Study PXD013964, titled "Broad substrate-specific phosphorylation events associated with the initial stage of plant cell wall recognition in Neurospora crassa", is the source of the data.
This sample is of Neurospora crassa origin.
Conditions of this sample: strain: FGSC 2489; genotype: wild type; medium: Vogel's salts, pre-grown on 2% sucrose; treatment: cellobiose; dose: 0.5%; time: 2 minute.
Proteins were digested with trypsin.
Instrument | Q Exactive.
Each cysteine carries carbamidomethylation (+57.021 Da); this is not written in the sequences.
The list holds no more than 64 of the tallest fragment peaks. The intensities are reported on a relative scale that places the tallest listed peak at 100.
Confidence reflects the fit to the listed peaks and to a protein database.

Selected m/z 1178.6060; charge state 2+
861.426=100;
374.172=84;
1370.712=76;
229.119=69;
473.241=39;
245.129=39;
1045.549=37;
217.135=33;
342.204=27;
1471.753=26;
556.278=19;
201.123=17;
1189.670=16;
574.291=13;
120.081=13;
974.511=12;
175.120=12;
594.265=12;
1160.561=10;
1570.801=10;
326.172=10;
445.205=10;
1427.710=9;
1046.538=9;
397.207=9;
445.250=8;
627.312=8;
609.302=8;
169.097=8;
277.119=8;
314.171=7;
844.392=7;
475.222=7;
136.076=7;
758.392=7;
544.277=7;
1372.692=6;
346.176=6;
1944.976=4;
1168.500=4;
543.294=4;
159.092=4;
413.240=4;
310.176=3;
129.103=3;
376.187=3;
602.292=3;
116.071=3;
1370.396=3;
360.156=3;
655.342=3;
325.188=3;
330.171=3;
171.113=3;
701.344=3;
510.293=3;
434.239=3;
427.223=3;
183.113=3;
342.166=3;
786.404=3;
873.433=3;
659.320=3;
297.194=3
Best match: VEIAPFEVTPLDAIPAVCSTAR, probability 90%
Monoisotopic mass: 2355.2144 Da
Share of listed intensity explained: 76%
Backbone bonds with an ion: 13 of 21
Protein: Beta-apo-4'-carotenal oxygenase (ylo-1, Q1K615)
Residues: 6-27
Neutral mass: 2355.197 Da
Fragment ions: y1+ = 175.12, y4+ = 434.24, y5+ = 594.27, y8+ = 861.43, y9+ = 974.51, y10+ = 1045.55, y13+ = 1370.71, y14+ = 1471.75, b2+ = 229.12, b3+ = 342.20, b4+ = 413.24, b5+ = 510.29, b7+ = 786.40, y8-NH3+ = 844.39, a2+ = 201.12, internal AP = 169.10, internal AV = 171.11, internal PF-CO = 217.14, internal PF = 245.13, internal FE = 277.12, internal EIA = 314.17, internal PLD = 326.17, internal PFE = 374.17, internal FEV = 376.19, internal PLDA = 397.21, internal PFEV = 473.24, internal PFEVT = 574.29, F immonium = 120.08